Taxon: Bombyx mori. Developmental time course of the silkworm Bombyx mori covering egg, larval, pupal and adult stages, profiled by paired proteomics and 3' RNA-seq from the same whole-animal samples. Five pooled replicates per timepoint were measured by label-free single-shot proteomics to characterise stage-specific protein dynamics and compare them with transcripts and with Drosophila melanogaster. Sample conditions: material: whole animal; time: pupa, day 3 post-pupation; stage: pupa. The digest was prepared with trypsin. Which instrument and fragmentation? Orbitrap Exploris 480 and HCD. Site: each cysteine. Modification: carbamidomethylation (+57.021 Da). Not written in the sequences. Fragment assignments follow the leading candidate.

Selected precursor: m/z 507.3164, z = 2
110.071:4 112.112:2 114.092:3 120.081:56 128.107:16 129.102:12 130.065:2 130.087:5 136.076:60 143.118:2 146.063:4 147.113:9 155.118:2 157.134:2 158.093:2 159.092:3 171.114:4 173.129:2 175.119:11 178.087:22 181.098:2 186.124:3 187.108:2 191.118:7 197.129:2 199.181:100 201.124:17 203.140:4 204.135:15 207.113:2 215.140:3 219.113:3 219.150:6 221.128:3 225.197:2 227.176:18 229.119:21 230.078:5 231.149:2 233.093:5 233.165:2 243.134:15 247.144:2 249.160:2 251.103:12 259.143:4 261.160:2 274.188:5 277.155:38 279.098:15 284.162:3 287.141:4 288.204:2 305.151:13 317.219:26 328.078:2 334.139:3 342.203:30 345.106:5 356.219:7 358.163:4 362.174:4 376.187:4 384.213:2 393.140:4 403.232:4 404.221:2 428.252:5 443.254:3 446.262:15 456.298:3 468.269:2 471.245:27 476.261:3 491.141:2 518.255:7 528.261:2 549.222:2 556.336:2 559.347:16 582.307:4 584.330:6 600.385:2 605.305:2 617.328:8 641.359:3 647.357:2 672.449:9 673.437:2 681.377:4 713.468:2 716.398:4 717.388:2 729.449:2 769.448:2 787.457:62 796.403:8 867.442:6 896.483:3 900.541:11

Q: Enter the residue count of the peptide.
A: Length: 9 residues.

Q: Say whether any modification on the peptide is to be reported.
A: No reportable modification.

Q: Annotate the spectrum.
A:
199.181	a2
787.457	y7
342.203	b3
471.245	DILE internal
317.219	y3
227.176	b2
559.347	y5
204.135	y2
446.262	y4
129.102	y1-18
900.541	y8
147.113	y1
356.219	ILE internal
428.252	y4-18
130.087	y1-17
186.124	y2-18
187.108	y2-17
769.448	y7-18

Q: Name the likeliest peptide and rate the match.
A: LIDILELGK (0.99)

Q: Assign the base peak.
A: Peak m/z 199.181 -> a2: the first 2 residues (LI), charge 1+, minus CO.

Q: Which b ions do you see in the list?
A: b2 and b3.